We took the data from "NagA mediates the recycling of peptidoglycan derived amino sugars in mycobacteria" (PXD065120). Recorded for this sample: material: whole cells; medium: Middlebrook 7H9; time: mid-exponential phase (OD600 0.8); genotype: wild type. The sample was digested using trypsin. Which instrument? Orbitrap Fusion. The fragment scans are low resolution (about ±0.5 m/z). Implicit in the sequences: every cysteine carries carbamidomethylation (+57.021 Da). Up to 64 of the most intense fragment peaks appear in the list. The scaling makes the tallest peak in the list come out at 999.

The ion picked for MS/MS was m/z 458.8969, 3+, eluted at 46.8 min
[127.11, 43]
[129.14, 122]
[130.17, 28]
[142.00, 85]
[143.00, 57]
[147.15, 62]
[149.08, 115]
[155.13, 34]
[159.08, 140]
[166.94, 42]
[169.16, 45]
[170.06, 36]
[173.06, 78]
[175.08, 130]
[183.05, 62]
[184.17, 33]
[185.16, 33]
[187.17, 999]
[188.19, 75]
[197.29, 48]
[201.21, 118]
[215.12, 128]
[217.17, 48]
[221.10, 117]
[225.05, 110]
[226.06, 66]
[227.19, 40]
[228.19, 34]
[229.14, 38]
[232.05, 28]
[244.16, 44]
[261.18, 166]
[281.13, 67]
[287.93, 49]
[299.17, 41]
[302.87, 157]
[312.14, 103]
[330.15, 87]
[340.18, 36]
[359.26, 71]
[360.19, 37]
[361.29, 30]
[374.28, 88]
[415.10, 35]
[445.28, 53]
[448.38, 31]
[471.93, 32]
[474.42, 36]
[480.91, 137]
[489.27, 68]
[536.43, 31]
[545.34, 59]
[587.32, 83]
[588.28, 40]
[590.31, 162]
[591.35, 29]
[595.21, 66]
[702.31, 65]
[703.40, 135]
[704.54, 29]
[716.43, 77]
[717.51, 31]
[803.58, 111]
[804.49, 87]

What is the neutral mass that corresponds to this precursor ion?
By the relation M = (m/z − 1.00728) × 3, M is 1373.669 Da.

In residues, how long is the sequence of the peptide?
A total of 12 residues.

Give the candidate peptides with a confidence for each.
- DAVEAGIDSWRR, probability 0.99

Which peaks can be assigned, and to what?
{"187.17": "b2", "302.87": "y4(2+)", "159.08": "imm W", "480.91": "y8(2+)", "175.08": "y1", "587.32": "y4-17", "545.34": "y9(2+)", "445.28": "y7(2+)", "588.28": "y4-17 iso1", "415.10": "b4"}

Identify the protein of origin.
6-phosphogluconate dehydrogenase, decarboxylating (gnd, A0QYE7), residues 406 to 417.